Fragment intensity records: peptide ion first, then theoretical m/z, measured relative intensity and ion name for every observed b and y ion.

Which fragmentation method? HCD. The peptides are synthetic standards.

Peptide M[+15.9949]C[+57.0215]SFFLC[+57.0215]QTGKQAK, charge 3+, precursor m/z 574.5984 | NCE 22
147.113 6 y1
218.150 2 y2
308.073 26 b2
316.690 2 y6^2
346.208 2 y3
380.719 3 y7^2
395.105 5 b3
460.735 27 y8^2
517.277 30 y9^2
531.325 6 y5
542.174 2 b4
590.811 38 y10^2
632.373 6 y6
664.345 40 y11^2
689.242 6 b5
707.861 100 y12^2
752.823 2 b12^2
760.431 6 y7
787.876 25 y13^2
802.326 4 b6
920.462 5 y8
962.357 1 b7

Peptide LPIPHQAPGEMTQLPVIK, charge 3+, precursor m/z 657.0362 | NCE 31
147.113 28 y1
211.144 47 b2
260.197 28 y2
324.228 7 b3
343.703 13 b6^2
359.265 2 y3
379.221 14 b7^2
399.758 5 y7^2
456.259 5 b9^2
456.318 100 y4
520.780 32 b10^2
558.340 7 b5
569.402 42 y5
586.300 8 b11^2
606.836 29 y11^2
636.824 7 b12^2
686.398 14 b6
697.461 26 y6
700.853 10 b13^2
706.384 3 y13^2
757.436 49 b7
774.914 10 y14^2
798.508 70 y7
805.922 3 b15^2
823.440 33 y15^2
879.982 10 y16^2
911.510 11 b9
928.509 19 y17^2
929.549 33 y8
1040.552 34 b10
1058.591 8 y9
1115.613 17 y10
1171.593 9 b11
1212.666 31 y11
1283.703 8 y12
1400.699 3 b13

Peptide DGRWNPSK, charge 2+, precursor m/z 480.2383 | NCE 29
147.113 32 y1
234.145 6 y2
315.143 10 b5^2
329.157 6 b3
331.198 30 y3
363.670 9 b6^2
407.186 4 b7^2
422.725 44 y7^2
445.241 2 y4
515.236 5 b4
629.279 100 b5
631.320 4 y5
813.364 30 b7

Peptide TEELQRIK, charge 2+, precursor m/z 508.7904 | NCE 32
147.113 8 y1
231.098 57 b2
260.197 5 y2
329.224 4 y5^2
360.140 23 b3
379.196 7 b6^2
393.745 15 y6^2
416.298 11 y3
458.267 15 y7^2
473.224 3 b4
544.357 41 y4
657.441 45 y5
757.384 11 b6
786.483 100 y6
870.468 4 b7
915.526 13 y7

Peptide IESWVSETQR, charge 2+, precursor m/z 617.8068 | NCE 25
175.119 4 y1
243.134 82 b2
303.178 3 y2
330.166 25 b3
404.225 11 y3
453.227 3 y7^2
496.743 8 y8^2
516.245 8 b4
533.268 11 y4
561.265 3 y9^2
615.314 8 b5
620.300 100 y5
702.346 1 b6
719.368 63 y6
905.448 21 y7
992.480 88 y8
1121.522 11 y9

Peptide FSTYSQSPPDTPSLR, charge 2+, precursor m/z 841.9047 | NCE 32
175.119 5 y1
235.108 6 b2
288.203 1 y2
336.155 5 b3
375.235 2 y3
441.738 14 y8^2
472.288 20 y4
499.219 2 b4
573.336 43 y5
586.251 2 b5
688.362 5 y6
714.309 2 b6
785.415 13 y7
801.341 3 b7
882.468 100 y8
969.500 45 y9
1097.559 13 y10
1184.591 25 y11
1347.654 5 y12
1448.702 1 y13

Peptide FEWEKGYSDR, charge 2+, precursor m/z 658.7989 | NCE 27
175.119 22 y1
277.118 31 b2
290.146 2 y2
363.182 6 y6^2
377.178 7 y3
427.704 2 y7^2
463.198 15 b3
520.743 100 y8^2
540.241 7 y4
585.265 25 y9^2
592.240 15 b4
597.263 69 y5
720.335 2 b5
725.358 44 y6
777.357 2 b6
854.400 30 y7
940.420 2 b7
1040.480 28 y8
1142.479 6 b9
1169.522 1 y9

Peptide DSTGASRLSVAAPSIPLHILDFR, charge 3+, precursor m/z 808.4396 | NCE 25
322.187 100 y2
505.793 50 y8^2
523.267 14 b11^2
558.786 21 b12^2
654.377 43 y11^2
1010.578 71 y8
1045.527 14 b11
1051.566 86 b21^2
1116.564 36 b12
1307.747 14 y11
1413.733 21 b15

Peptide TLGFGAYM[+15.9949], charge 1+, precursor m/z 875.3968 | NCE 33
166.053 45 y1
215.139 10 b2
272.160 18 b3
329.117 100 y2
400.154 10 y3
457.175 15 y4
476.250 2 b5
547.287 6 b6
604.244 8 y5
661.265 11 y6
710.351 3 b7

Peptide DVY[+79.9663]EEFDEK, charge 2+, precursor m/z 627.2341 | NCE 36
147.113 100 y1
215.103 52 b2
276.155 99 y2
391.182 87 y3
458.132 33 b3
538.251 87 y4
667.293 60 y5
796.336 53 y6
1039.366 98 y7

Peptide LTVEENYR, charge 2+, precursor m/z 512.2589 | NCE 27
175.119 3 y1
215.139 39 b2
338.182 2 y2
405.193 16 y6^2
443.250 2 b4
452.225 8 y3
581.268 28 y4
710.310 68 y5
809.379 100 y6
910.427 32 y7

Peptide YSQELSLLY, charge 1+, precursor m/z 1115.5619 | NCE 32
182.081 3 y1
251.103 25 b2
295.165 14 y2
379.161 46 b3
408.249 1 y3
508.204 100 b4
621.288 28 b5
708.320 28 b6
821.404 14 b7
934.488 4 b8